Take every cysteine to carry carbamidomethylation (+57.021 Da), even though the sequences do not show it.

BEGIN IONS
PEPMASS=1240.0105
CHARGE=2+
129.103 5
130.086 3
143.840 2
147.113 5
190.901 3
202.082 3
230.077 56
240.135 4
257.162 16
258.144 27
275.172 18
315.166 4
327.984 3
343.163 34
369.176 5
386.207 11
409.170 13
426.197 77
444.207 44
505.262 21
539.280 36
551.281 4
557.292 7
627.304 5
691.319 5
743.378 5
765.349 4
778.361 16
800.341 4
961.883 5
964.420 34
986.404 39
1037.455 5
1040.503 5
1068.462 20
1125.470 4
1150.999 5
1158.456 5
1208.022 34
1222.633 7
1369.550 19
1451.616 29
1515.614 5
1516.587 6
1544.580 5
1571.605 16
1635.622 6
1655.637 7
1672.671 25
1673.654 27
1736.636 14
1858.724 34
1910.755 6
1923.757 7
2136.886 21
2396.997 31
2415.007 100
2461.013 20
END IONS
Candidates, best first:
1. DNLTLWTSDM(+15.99)QGDGESGETEQK with a sodium ion in place of a proton (+21.982 Da) (unlocalised): 90%
Annotated peaks:
y1-18: 129.103
y1-17: 130.086
y1: 147.113
a2: 202.082
b2: 230.077
y2-18: 257.162
y2-17: 258.144
y2: 275.172
a3: 315.166
b3: 343.163
y3-18: 386.207
b4-18: 426.197
b4: 444.207
y4: 505.262
b5-18: 539.280
b5: 557.292
y6: 691.319
b6: 743.378
y7: 778.361
y17^2: 961.883
y9: 964.420
y20^2: 1125.470
y11: 1158.456
parent-64^2: 1208.022
y13-64: 1369.550
b13-64: 1451.616
b13: 1515.614
y15-64: 1571.605
y15: 1635.622
y16: 1736.636
y19: 2136.886

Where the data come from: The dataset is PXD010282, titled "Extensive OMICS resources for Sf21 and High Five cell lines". Species in the dataset: Spodoptera frugiperda and Trichoplusia ni. Experimental condition: strain: High Five; material: cells; extract: tryptic peptides, high pH reversed-phase prefractionated; method: MaxQuant Andromeda peak list, HCD FTMS. The proteins were cleaved with trypsin. The peak lists were processed by MaxQuant, which moves fragments of known charge to their 1+ m/z.